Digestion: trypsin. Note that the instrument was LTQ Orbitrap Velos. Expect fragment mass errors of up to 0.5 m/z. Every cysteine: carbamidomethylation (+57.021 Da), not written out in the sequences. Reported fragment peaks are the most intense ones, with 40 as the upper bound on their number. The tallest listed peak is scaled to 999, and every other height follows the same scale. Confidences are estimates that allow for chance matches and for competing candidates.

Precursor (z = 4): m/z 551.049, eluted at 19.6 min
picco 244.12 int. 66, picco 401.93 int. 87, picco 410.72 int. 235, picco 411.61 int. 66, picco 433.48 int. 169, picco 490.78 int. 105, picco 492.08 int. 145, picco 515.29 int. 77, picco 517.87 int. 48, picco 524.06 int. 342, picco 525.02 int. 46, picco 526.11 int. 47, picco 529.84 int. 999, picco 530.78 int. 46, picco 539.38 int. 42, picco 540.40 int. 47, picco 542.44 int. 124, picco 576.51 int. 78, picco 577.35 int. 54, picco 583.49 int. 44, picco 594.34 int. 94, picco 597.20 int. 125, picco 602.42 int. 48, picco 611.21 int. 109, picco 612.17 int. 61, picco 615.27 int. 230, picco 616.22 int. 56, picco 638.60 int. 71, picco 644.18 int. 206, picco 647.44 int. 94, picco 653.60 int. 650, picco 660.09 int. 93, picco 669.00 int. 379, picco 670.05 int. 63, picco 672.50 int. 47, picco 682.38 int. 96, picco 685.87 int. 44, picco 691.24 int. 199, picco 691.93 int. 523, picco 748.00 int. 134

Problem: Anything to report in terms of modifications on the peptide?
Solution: None.

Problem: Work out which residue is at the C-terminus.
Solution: Lysine, i.e. K.

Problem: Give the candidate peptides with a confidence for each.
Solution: SGVKKDLHDANTDLIGRHPK
Est. probability: 99%

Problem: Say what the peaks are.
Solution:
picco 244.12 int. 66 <none>, picco 401.93 int. 87 <none>, picco 410.72 int. 235 <y7^2>, picco 411.61 int. 66 <none>, picco 433.48 int. 169 <b8^2>, picco 490.78 int. 105 <b9^2>, picco 492.08 int. 145 <y13^3>, picco 515.29 int. 77 <none>, picco 517.87 int. 48 <none>, picco 524.06 int. 342 <none>, picco 525.02 int. 46 <none>, picco 526.11 int. 47 <none>, picco 529.84 int. 999 <y14^3>, picco 530.78 int. 46 <none>, picco 539.38 int. 42 <none>, picco 540.40 int. 47 <none>, picco 542.44 int. 124 <none>, picco 576.51 int. 78 <none>, picco 577.35 int. 54 <none>, picco 583.49 int. 44 <b11^2>, picco 594.34 int. 94 <y5>, picco 597.20 int. 125 <b6-18>, picco 602.42 int. 48 <none>, picco 611.21 int. 109 <y11^2>, picco 612.17 int. 61 <none>, picco 615.27 int. 230 <b6>, picco 616.22 int. 56 <b6 M+1>, picco 638.60 int. 71 <none>, picco 644.18 int. 206 <none>, picco 647.44 int. 94 <none>, picco 653.60 int. 650 <y17^3 or b18^3>, picco 660.09 int. 93 <none>, picco 669.00 int. 379 <y12^2>, picco 670.05 int. 63 <none>, picco 672.50 int. 47 <none>, picco 682.38 int. 96 <b13-18^2>, picco 685.87 int. 44 <none>, picco 691.24 int. 199 <b13^2>, picco 691.93 int. 523 <none>, picco 748.00 int. 134 <b14^2>

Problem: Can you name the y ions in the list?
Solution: y5, y7, y11, y12, y13 and y14.